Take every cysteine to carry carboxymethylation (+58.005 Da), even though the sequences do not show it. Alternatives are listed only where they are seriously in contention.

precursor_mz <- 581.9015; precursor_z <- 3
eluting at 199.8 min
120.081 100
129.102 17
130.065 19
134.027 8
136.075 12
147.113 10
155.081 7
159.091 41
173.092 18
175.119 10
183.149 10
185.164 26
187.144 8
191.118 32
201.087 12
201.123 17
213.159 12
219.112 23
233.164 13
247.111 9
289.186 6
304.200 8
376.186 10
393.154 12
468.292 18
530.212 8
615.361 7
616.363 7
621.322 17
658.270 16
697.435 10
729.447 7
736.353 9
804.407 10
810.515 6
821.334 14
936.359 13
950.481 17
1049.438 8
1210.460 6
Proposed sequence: FAEWCLDYGAHGCR - 0.99
Modifications: only the fixed ones
Elemental formula: C76H102N20O24S2
Monoisotopic mass: 1742.6817 Da
Precursor mass error: +0.5 ppm
Bond coverage: 9 of 13
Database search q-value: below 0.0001
Observed mass: 1742.683 Da
Residues whose order the peaks leave open: F1-A2, E3-W4, G9-A10, G12-C13
Fragment assignments:
120.081 100 "immonium F"
129.102 17 "?"
130.065 19 "?"
134.027 8 "?"
136.075 12 "immonium Y"
147.113 10 "?"
155.081 7 "?"
159.091 41 "immonium W"
173.092 18 "internal AE-CO"
175.119 10 "y1"
183.149 10 "?"
185.164 26 "?"
187.144 8 "?"
191.118 32 "a2"
201.087 12 "internal AE"
201.123 17 "?"
213.159 12 "?"
219.112 23 "b2"
233.164 13 "?"
247.111 9 "?"
289.186 6 "?"
304.200 8 "?"
376.186 10 "?"
393.154 12 "y3"
468.292 18 "?"
530.212 8 "y4"
615.361 7 "?"
616.363 7 "?"
621.322 17 "?"
658.270 16 "y6"
697.435 10 "?"
729.447 7 "?"
736.353 9 "?"
804.407 10 "?"
810.515 6 "?"
821.334 14 "y7"
936.359 13 "y8"
950.481 17 "?"
1049.438 8 "y9"
1210.460 6 "y10"

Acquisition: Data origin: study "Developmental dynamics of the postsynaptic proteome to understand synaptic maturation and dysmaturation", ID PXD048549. The study's record names Callithrix jacchus and Mus musculus. Experimental condition: health: normal; time: adult; extract: postsynaptic density fraction. Proteolysis: trypsin. MS/MS on Q Exactive HF-X, fragmentation by HCD.